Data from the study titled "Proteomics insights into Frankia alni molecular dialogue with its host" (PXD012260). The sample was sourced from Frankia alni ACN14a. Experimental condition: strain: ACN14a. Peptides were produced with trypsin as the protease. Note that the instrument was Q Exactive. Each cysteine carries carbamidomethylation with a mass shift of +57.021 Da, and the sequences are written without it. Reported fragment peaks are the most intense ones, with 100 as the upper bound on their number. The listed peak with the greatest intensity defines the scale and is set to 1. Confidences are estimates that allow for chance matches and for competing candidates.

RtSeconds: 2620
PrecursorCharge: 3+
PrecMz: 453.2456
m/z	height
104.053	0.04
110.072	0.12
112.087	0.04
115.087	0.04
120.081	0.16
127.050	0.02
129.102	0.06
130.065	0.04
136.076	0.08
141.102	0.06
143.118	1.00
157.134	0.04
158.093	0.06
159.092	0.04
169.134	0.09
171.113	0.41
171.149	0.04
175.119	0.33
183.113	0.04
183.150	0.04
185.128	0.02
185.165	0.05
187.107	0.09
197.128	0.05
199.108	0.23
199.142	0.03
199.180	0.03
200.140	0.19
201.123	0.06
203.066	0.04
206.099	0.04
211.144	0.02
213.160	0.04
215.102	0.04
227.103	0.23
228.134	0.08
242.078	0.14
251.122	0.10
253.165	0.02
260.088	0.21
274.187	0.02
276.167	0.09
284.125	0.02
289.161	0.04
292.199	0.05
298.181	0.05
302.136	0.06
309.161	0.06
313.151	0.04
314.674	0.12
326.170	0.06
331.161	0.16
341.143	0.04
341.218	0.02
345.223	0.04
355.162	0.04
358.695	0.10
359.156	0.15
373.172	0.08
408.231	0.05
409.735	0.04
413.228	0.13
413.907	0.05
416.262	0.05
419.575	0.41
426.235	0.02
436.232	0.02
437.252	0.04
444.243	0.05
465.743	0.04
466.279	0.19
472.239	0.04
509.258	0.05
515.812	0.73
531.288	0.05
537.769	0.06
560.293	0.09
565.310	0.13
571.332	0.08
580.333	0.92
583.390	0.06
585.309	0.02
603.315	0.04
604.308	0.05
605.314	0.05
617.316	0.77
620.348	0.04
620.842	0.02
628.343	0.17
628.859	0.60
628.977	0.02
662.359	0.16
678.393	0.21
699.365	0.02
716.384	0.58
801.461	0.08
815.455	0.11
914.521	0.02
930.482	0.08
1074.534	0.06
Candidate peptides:
1. GLLGSDVVGFHTR (prob. 0.99)
Modified residues: none
Share of listed intensity explained: 42%
Bonds covered: 11 of 12
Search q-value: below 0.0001
Protein: Alpha,alpha-trehalose-phosphate synthase [UDP-forming] 1 (Trehalose-6-phosphate synthase) (UDP-glucose-glucosephosphate glucosyltransferase) (FRAAL2283, Q0RNF6)
Precursor neutral mass: 1356.715 Da
Order taken from the database: G1-L2
Annotated peaks:
imm. H 110.072
imm. R-NH3 112.087
imm. F 120.081
a2 143.118
y1-NH3 158.093
b2 171.113
y1 175.119
int. GSD-H2O 242.078
int. GSD 260.088
y2 276.167
int. SDV-H2O 284.125
int. SDV 302.136
y5++ 309.161
b4 341.218
y6++ 358.695
int. GSDV 359.156
int. LGSD 373.172
y7++ 408.231
y3 413.228
y8++ 465.743
y9++ 509.258
y10++ 537.769
y4 560.293
y11-H2O++ 585.309
y5 617.316
y6-NH3 699.365
y6 716.384
y7 815.455
y8 930.482
y10 1074.534
Probably mixed in: VPEVLRPYLGGR (3+, m/z 452.60): b2 197.128, y3 289.161, b3 326.170, y5 565.310, y6 662.359